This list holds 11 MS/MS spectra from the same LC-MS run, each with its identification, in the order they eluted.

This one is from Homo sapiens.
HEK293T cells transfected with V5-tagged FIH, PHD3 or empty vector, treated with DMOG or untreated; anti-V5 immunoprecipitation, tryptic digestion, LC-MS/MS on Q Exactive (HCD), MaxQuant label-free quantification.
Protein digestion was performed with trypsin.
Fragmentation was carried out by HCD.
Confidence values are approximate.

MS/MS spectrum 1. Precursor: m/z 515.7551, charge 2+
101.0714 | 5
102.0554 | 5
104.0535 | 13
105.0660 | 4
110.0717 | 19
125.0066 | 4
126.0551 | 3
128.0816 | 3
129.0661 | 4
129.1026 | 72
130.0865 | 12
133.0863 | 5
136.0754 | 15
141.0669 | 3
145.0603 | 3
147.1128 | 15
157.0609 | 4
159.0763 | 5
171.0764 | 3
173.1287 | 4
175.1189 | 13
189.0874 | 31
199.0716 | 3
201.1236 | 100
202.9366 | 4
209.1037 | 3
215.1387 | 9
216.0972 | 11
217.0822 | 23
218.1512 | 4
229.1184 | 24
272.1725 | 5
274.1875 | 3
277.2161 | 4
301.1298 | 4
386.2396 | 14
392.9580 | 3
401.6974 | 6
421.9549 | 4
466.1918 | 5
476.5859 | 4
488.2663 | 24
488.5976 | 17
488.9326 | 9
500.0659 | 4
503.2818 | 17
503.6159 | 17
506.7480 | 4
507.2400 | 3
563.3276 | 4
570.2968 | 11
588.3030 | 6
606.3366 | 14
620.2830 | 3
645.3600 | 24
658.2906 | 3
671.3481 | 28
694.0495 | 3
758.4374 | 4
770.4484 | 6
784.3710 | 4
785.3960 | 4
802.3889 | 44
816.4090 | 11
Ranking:
* DIMTNTHAK (almost certain)
Mods: none | Elemental formula: C42H71N13O15S | Precursor error: +4.2 ppm | Bonds covered: 5 of 8 | Precursor neutral mass: 1029.496 Da | Residues whose order the peaks leave open: D1-I2, N5-H7
Peak annotations:
104.0535 Imm-M
110.0717 Imm-H
129.1026 y1-H2O
130.0865 y1-NH3
147.1128 y1
201.1236 a2
218.1512 y2
229.1184 b2
401.6974 y7 2+
506.7480 precursor-H2O 2+
507.2400 precursor-NH3 2+
570.2968 y5
658.2906 b6-H2O
671.3481 y6
784.3710 y7-H2O
802.3889 y7

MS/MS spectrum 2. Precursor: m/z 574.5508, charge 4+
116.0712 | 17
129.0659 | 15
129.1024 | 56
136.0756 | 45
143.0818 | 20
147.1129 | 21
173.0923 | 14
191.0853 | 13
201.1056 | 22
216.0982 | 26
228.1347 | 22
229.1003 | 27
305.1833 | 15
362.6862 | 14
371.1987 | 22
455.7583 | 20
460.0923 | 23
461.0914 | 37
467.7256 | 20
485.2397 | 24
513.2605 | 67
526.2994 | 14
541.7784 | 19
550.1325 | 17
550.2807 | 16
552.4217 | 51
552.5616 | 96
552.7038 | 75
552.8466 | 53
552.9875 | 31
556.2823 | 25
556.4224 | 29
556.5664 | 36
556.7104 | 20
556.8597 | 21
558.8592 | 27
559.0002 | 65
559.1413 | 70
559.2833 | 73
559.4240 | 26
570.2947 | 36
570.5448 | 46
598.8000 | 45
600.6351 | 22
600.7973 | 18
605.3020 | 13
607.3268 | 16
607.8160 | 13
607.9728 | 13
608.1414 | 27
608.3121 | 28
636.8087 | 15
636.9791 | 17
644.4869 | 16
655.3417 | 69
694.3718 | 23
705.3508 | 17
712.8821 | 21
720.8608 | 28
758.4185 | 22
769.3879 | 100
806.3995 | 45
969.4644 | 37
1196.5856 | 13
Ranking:
* TNKKTGQPMINLYTDRETGK (almost certain)
Mods: none | Elemental formula: C97H163N29O33S | Precursor error: +2.3 ppm | Bonds covered: 11 of 19 | Precursor neutral mass: 2294.174 Da | Residues whose order the peaks leave open: T1-N2, K3-Q7, D15-E17, T18-G19
Peak annotations:
129.1024 y1-H2O
136.0756 Imm-Y
147.1129 y1
216.0982 b2
228.1347 b4-NH3 2+
305.1833 y3
371.1987 b7-NH3 2+
485.2397 y8 2+
513.2605 y13 3+
541.7784 y9 2+
570.2947 precursor-NH3 4+
570.5448 precursor-NH3 4+ isotope
598.8000 y10 2+
607.3268 b11 2+
655.3417 y11 2+
705.3508 y6
720.8608 y12 2+
758.4185 b7
769.3879 y13 2+
806.3995 y7
969.4644 y8
1196.5856 y10

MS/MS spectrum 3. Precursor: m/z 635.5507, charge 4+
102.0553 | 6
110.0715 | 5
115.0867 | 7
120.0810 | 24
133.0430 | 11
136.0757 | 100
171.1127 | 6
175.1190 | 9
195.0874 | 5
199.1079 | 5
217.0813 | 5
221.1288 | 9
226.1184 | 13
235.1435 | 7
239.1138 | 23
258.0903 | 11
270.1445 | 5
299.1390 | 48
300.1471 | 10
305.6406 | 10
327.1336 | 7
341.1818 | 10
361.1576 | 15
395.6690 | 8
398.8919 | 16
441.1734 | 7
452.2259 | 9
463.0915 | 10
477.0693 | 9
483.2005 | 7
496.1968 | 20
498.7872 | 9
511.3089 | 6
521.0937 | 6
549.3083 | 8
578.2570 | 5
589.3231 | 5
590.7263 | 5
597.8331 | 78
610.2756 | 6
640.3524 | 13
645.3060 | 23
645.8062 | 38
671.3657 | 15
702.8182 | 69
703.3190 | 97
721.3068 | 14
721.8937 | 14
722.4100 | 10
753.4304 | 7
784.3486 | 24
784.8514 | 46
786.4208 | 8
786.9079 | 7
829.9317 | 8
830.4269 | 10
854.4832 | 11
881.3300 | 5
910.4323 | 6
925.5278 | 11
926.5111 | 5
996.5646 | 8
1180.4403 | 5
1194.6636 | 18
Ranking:
* THPC[Carbamidomethyl]PQC[Carbamidomethyl]SETFPTAATLEAHKR (almost certain)
Mods: carbamidomethylation on C4 and carbamidomethylation on C7 | Elemental formula: C107H167N33O35S2 | Precursor error: -0.3 ppm | Bonds covered: 16 of 21 | Precursor neutral mass: 2538.174 Da | Residues whose order the peaks leave open: T1-H2, P3-C4, P5-Q6, A19-K21
Peak annotations:
102.0553 Imm-E
110.0715 Imm-H
120.0810 Imm-F
133.0430 Imm-C(cam)
175.1190 y1
239.1138 b2
270.1445 int. PTA
341.1818 int. PTAA
361.1576 b6 2+
398.8919 y11 3+
441.1734 b7 2+
483.2005 int. PC[Carbamidomethyl]PQ
496.1968 b4
498.7872 y9 2+
511.3089 y4
549.3083 y10 2+
589.3231 y11-NH3 2+
590.7263 b10-H2O 2+
597.8331 y11 2+
640.3524 y5
671.3657 y12 2+
721.3068 b6
721.8937 y13 2+
753.4304 y6
786.4208 y14 2+
829.9317 y15 2+
830.4269 y15 2+ isotope
854.4832 y7
881.3300 b7
925.5278 y8
996.5646 y9
1180.4403 b10-H2O
1194.6636 y11

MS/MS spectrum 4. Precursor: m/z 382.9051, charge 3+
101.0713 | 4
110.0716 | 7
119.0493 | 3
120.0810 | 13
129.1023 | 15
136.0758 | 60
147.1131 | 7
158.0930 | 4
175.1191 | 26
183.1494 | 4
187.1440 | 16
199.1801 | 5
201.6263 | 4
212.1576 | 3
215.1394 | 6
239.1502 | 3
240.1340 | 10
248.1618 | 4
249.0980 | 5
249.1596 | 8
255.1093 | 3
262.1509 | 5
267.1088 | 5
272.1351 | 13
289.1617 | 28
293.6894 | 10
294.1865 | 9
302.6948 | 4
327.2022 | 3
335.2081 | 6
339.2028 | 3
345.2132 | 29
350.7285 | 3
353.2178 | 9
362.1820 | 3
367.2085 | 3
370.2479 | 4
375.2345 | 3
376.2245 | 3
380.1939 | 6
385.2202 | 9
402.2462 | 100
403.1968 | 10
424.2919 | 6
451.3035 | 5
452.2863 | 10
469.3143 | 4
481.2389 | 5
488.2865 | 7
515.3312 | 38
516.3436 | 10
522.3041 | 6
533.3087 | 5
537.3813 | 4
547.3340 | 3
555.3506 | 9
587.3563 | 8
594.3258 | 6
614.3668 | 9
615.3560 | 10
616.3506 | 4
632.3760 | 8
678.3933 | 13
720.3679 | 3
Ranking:
* QKLVYILNR (almost certain)
Mods: none | Elemental formula: C53H91N15O13 | Precursor error: +1.2 ppm | Bonds covered: 6 of 8 | Precursor neutral mass: 1145.693 Da | Residues whose order the peaks leave open: Q1-L3
Peak annotations:
101.0713 a1
120.0810 b2-H2O 2+
136.0758 Imm-Y
158.0930 y1-NH3
175.1191 y1
201.6263 y3 2+
239.1502 b2-H2O
240.1340 b2-NH3
272.1351 y2-NH3
289.1617 y2
353.2178 b3-NH3
370.2479 b3
376.2245 int. LVY
385.2202 y3-NH3
402.2462 y3
451.3035 b4-H2O
452.2863 b4-NH3
469.3143 b4
515.3312 y4
614.3668 b5-H2O
615.3560 b5-NH3
632.3760 b5
678.3933 y5

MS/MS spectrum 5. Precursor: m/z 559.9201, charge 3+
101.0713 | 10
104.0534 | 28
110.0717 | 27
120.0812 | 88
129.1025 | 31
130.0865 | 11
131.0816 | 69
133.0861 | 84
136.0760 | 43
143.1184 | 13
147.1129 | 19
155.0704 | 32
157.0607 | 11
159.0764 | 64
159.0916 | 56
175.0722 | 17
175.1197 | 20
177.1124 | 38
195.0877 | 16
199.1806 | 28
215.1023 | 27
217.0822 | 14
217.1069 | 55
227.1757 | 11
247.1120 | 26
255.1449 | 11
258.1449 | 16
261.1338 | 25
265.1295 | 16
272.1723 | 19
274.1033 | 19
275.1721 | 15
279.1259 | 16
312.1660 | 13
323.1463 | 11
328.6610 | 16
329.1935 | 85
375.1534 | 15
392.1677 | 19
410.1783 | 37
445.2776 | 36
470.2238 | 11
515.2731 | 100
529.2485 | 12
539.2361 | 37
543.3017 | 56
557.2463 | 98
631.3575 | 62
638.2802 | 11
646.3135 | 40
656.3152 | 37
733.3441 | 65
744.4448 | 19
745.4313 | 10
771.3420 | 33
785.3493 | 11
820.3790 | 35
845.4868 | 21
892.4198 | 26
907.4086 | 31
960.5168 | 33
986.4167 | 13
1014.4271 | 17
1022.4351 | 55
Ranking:
* HGQSFVDSSSMWGPR (almost certain)
Mods: none | Elemental formula: C72H104N22O23S | Precursor error: +1.2 ppm | Bonds covered: 13 of 14 | Precursor neutral mass: 1676.738 Da | Residues whose order the peaks leave open: H1-G2
Peak annotations:
101.0713 Imm-Q
104.0534 Imm-M
110.0717 Imm-H
120.0812 Imm-F
157.0607 int. SS-H2O
159.0916 Imm-W
175.0722 int. SS
175.1197 y1
195.0877 b2
215.1023 int. VD
255.1449 y2-NH3
272.1723 y2
279.1259 b5 2+
312.1660 y3-NH3
323.1463 b3
328.6610 b6 2+
329.1935 y3
392.1677 b4-H2O
410.1783 b4
515.2731 y4
529.2485 a5
539.2361 b5-H2O
557.2463 b5
646.3135 y5
656.3152 b6
733.3441 y6
771.3420 b7
820.3790 y7
907.4086 y8
1014.4271 b10-H2O
1022.4351 y9

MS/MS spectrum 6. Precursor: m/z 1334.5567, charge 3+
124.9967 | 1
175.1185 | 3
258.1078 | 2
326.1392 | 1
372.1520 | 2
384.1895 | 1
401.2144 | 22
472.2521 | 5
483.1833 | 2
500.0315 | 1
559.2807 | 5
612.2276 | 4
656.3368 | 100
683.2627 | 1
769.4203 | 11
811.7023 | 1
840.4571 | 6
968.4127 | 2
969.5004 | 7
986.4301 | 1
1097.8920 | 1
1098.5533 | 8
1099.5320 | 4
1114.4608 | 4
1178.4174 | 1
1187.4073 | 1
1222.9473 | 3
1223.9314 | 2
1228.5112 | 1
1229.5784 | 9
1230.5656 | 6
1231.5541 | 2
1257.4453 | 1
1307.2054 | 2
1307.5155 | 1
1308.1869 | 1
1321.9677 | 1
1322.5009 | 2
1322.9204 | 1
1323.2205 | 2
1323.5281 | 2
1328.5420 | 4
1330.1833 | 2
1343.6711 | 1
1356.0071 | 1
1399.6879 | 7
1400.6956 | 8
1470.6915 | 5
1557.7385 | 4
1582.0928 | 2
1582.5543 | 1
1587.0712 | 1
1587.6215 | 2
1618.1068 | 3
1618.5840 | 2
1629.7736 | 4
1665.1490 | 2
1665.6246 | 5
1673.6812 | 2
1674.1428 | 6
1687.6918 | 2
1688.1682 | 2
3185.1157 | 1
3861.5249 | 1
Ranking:
* QENQEAEREGGM[Oxidation]SC[Carbamidomethyl]SC[Carbamidomethyl]SSGSGEASAGLMEEALPSAPER (highly likely)
Mods: oxidation on M12, carbamidomethylation on C14 and carbamidomethylation on C16 | Elemental formula: C154H249N49O68S4 | Precursor error: +1.7 ppm | Bonds covered: 16 of 37 | Precursor neutral mass: 4000.648 Da | Residues whose order the peaks leave open: Q1-E2, Q4-E9, M12-A23, S24-A25, G26-L27, P36-E37
Peak annotations:
175.1185 y1
258.1078 b2
372.1520 b3
384.1895 y3-NH3
401.2144 y3
472.2521 y4
483.1833 b4-NH3
559.2807 y5
612.2276 b5-NH3
656.3368 y6
683.2627 b6-NH3
769.4203 y7
840.4571 y8
968.4127 b8-NH3
969.5004 y9
1098.5533 y10
1114.4608 b9
1178.4174 b22-H2O 2+
1222.9473 b23 2+
1228.5112 b11
1229.5784 y11
1257.4453 b24-H2O 2+
1321.9677 b26-NH3 2+
1328.5420 precursor-H2O 3+
1399.6879 y13
1400.6956 y13 isotope
1557.7385 y15
1665.1490 b32-NH3 2+
1673.6812 b32 2+

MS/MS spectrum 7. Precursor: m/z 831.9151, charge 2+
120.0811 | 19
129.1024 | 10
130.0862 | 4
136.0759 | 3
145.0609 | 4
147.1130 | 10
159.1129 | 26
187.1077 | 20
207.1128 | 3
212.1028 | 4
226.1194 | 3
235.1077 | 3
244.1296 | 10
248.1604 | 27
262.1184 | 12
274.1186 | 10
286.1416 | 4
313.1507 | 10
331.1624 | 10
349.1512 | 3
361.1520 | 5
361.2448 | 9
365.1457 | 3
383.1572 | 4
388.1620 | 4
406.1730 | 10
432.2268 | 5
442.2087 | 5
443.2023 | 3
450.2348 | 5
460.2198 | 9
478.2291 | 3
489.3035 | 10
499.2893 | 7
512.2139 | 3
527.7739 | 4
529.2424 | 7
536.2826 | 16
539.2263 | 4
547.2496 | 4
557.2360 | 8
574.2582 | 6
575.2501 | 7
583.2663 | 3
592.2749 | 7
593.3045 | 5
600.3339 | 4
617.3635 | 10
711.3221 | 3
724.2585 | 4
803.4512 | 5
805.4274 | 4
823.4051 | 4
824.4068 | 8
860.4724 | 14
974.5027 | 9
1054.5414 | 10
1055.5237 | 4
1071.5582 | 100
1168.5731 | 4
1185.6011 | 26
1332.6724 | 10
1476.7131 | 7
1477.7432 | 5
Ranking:
* SVGSFNPNGWQQITK (almost certain)
Mods: none | Elemental formula: C74H111N21O23 | Precursor error: -0.3 ppm | Bonds covered: 11 of 14 | Precursor neutral mass: 1661.816 Da | Residues whose order the peaks leave open: S1-V2, N8-W10
Peak annotations:
120.0811 Imm-F
129.1024 y1-H2O
130.0862 y1-NH3
145.0609 int. GS
147.1130 y1
159.1129 a2
187.1077 b2
207.1128 int. SF-CO
212.1028 int. NP
226.1194 b3-H2O
235.1077 int. SF
244.1296 b3
248.1604 y2
262.1184 int. FN
313.1507 b4-H2O
331.1624 b4
349.1512 int. SFN
361.2448 y3
406.1730 int. GSFN
443.2023 int. WQQ
450.2348 a5
460.2198 b5-H2O
478.2291 b5
489.3035 y4
527.7739 y9-NH3 2+
536.2826 y9 2+
574.2582 b6-H2O
575.2501 b6-NH3
583.2663 int. PNGWQ
592.2749 b6
593.3045 y10 2+
600.3339 y5-NH3
617.3635 y5
711.3221 int. PNGWQQ
823.4051 precursor-NH3 2+
974.5027 y8
1054.5414 y9-NH3
1071.5582 y9
1168.5731 y10-NH3
1185.6011 y10
1332.6724 y11
1476.7131 y13

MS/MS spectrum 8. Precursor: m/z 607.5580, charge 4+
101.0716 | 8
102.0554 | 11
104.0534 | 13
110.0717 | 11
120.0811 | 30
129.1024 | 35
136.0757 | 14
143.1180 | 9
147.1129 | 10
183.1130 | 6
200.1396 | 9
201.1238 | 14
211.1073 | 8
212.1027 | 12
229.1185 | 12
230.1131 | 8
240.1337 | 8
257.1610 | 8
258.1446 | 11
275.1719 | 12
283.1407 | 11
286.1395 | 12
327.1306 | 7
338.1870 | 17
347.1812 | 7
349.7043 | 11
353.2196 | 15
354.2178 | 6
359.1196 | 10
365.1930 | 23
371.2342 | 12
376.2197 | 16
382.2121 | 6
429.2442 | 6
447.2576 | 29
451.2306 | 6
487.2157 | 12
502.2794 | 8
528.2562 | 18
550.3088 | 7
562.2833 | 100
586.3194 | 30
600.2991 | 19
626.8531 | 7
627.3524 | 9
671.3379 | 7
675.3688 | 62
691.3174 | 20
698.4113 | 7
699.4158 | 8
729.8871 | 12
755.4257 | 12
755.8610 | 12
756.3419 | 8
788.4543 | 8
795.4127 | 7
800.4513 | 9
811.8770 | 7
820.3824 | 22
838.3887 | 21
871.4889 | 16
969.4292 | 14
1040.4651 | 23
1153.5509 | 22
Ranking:
* NIHYYFMALKNDEIIDATQK (almost certain)
Mods: none | Elemental formula: C110H167N27O33S | Precursor error: +3.6 ppm | Bonds covered: 15 of 19 | Precursor neutral mass: 2426.203 Da | Residues whose order the peaks leave open: N1-H3, K10-D12
Peak annotations:
101.0716 Imm-Q
102.0554 Imm-E
104.0534 Imm-M
110.0717 Imm-H
120.0811 Imm-F
129.1024 y1-H2O
136.0757 Imm-Y
147.1129 y1
200.1396 a2
201.1238 int. ID-CO
211.1073 b2-NH3
212.1027 int. TQ-H2O
229.1185 int. ID
230.1131 int. TQ
257.1610 y2-H2O
258.1446 y2-NH3
275.1719 y2
338.1870 y6 2+
347.1812 b3-H2O
359.1196 int. NDE
365.1930 b3
376.2197 y3
429.2442 y4-H2O
447.2576 y4
487.2157 int. KNDE
528.2562 b4
562.2833 y5
675.3688 y6
691.3174 b5
729.8871 y13 2+
755.8610 b12 2+
788.4543 y7
795.4127 y14 2+
811.8770 b13-NH3 2+
820.3824 b13 2+
838.3887 b6
969.4292 b7
1040.4651 b8
1153.5509 b9

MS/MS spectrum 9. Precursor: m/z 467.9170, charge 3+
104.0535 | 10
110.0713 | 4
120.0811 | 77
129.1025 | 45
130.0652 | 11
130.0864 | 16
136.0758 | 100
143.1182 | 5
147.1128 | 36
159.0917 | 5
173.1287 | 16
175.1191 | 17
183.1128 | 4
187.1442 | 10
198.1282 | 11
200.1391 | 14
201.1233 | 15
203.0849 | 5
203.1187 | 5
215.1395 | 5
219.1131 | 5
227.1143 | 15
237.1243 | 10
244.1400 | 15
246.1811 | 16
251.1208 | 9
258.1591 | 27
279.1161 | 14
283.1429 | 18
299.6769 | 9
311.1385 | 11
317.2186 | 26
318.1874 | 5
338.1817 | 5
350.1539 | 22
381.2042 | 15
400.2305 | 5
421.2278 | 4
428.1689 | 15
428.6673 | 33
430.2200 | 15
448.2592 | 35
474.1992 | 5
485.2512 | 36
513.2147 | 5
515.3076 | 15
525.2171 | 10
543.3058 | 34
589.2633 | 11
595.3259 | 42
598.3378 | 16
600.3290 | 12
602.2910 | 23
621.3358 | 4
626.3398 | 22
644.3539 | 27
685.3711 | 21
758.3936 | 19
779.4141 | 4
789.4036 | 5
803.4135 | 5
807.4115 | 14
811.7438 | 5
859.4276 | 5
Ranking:
* SRWLTYFMAVK (almost certain)
Mods: none | Elemental formula: C67H100N16O15S | Precursor error: +1.2 ppm | Bonds covered: 9 of 10 | Precursor neutral mass: 1400.729 Da | Residues whose order the peaks leave open: S1-R2
Peak annotations:
104.0535 Imm-M
120.0811 Imm-F
129.1025 y1-H2O
130.0864 y1-NH3
136.0758 Imm-Y
147.1128 y1
159.0917 Imm-W
187.1442 int. LT-CO
203.0849 int. MA
215.1395 int. LT
227.1143 b2-NH3
244.1400 b2
246.1811 y2
251.1208 int. FM-CO
279.1161 int. FM
283.1429 int. YF-CO
311.1385 int. YF
317.2186 y3
350.1539 int. FMA
430.2200 b3
448.2592 y4
513.2147 int. YFMA
515.3076 a4
543.3058 b4
595.3259 y5
626.3398 b5-H2O
644.3539 b5
758.3936 y6
789.4036 b6-H2O
807.4115 b6
859.4276 y7

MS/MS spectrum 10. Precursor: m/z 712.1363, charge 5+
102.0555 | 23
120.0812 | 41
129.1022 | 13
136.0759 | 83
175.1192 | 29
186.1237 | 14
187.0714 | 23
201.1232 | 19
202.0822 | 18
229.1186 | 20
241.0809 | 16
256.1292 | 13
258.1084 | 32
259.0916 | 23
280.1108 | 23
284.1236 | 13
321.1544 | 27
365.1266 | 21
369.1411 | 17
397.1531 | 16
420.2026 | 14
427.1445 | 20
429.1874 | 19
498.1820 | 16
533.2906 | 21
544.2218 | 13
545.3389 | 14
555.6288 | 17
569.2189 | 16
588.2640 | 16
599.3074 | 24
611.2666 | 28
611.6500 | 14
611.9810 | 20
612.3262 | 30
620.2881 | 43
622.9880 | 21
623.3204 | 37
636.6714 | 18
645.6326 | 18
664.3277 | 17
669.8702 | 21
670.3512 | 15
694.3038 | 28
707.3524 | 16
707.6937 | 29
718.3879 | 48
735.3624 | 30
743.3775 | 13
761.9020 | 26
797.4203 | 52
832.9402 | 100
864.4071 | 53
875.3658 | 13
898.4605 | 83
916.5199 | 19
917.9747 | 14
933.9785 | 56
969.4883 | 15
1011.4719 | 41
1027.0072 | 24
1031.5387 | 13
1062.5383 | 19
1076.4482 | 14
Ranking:
* C[Carbamidomethyl]FGFVTYSNVEEADAAMAASPHAVDGNTVELKR (almost certain)
Mods: carbamidomethylation on C1 | Elemental formula: C153H234N42O52S2 | Precursor error: +1.5 ppm | Bonds covered: 17 of 32 | Precursor neutral mass: 3555.645 Da | Residues whose order the peaks leave open: C1-G3, F4-V5, T6-Y7, S8-N9, V10-E12, P21-V24, G26-V29, E30-K32
Peak annotations:
102.0555 Imm-E
120.0812 Imm-F
136.0759 Imm-Y
175.1192 y1
187.0714 int. AD
201.1232 int. VT
202.0822 int. SN
229.1186 int. VE
241.0809 int. EE-H2O
256.1292 int. ASP
258.1084 int. ADA
259.0916 int. EE
280.1108 a2
365.1266 b3
545.3389 y4
555.6288 y16 3+
599.3074 y17 3+
611.2666 b5
622.9880 y18 3+
623.3204 y18 3+ isotope
694.3038 b6-H2O
718.3879 y13 2+
761.9020 y14 2+
797.4203 y15 2+
832.9402 y16 2+
875.3658 b7
898.4605 y17 2+
916.5199 y8
933.9785 y18 2+
969.4883 y19 2+
1027.0072 y20 2+
1031.5387 y9
1062.5383 y21 2+
1076.4482 b9

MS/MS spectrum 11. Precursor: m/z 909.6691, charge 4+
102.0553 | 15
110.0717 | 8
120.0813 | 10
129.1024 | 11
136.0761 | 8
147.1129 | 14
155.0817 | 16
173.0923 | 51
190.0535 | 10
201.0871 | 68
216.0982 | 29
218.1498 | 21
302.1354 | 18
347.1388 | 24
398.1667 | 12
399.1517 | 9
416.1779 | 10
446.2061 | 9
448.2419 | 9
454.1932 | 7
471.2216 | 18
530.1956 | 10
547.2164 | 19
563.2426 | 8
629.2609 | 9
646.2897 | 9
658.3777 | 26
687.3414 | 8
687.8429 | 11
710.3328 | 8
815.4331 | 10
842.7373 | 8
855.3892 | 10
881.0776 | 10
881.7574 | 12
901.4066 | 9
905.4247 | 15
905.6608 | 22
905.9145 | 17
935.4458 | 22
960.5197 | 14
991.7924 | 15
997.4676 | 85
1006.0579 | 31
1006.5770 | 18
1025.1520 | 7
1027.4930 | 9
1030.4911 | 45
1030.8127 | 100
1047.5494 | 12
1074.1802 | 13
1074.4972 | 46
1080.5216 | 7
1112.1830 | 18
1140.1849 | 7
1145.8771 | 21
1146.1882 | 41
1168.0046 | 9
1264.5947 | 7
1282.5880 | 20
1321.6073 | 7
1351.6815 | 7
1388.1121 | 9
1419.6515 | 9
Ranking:
* AETNMVWYDWMRPSHAQLHSDYMQPLTEAK (almost certain)
Mods: none | Elemental formula: C161H235N43O48S3 | Precursor error: +1.1 ppm | Bonds covered: 15 of 29 | Precursor neutral mass: 3634.647 Da | Residues whose order the peaks leave open: A1-E2, W10-L18, S20-D21, Y22-Q24, P25-L26, T27-E28
Peak annotations:
102.0553 Imm-E
110.0717 Imm-H
129.1024 y1-H2O
136.0761 Imm-Y
147.1129 y1
173.0923 a2
201.0871 b2
216.0982 int. TN
218.1498 y2
302.1354 b3
347.1388 int. TNM
398.1667 b4-H2O
399.1517 b4-NH3
416.1779 b4
446.2061 int. TNMV
448.2419 y4
530.1956 b5-NH3
547.2164 b5
629.2609 b6-NH3
646.2897 b6
658.3777 y6
710.3328 y12 2+
842.7373 y21 3+
881.0776 y22 3+
905.4247 precursor-NH3 4+
935.4458 y23 3+
997.4676 y24 3+
1030.4911 y25 3+
1074.1802 y26 3+
1080.5216 y9
1112.1830 y27 3+
1140.1849 b28 3+
1145.8771 y28 3+
1264.5947 y11-H2O
1282.5880 y11
1419.6515 y12